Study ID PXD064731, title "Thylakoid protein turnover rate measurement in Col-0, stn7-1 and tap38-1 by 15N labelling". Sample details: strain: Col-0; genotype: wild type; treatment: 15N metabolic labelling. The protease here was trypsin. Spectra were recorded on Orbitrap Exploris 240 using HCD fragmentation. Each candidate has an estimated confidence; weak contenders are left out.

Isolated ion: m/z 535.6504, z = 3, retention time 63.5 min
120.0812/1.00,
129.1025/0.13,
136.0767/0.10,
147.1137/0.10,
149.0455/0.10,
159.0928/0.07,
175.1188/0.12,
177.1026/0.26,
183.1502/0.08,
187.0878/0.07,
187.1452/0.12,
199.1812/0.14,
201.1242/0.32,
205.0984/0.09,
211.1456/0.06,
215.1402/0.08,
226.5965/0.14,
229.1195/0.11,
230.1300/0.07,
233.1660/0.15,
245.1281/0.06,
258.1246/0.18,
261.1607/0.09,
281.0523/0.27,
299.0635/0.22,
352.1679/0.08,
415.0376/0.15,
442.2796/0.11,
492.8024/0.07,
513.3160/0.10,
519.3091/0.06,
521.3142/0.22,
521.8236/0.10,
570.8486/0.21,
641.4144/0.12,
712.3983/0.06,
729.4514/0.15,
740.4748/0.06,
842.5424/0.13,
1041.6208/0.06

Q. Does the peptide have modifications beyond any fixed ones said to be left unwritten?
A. Nope.

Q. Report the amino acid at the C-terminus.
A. Arginine (R)

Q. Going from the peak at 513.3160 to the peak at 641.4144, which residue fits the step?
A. The distance between the peaks is 128.0984, which fits the residue mass of lysine (K), 128.0950.

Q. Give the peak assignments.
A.
m/z 175.12: y1
m/z 442.28: y4
m/z 513.32: y5
m/z 641.41: y6
m/z 740.47: y7
m/z 492.80: y9²⁺
m/z 1041.62: y10
m/z 521.31: y10²⁺
m/z 570.85: y11²⁺
m/z 205.10: b2
m/z 352.17: b3
m/z 187.09: b2-H2O
m/z 177.10: a2
m/z 183.15: internal PL-CO
m/z 211.15: internal PL
m/z 233.17: internal FL-CO
m/z 245.13: internal PF
m/z 261.16: internal FL
m/z 120.08: F immonium

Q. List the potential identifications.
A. GFFLVGPFVKAGPLR 99%

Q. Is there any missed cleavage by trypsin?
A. 1 skipped, after K10.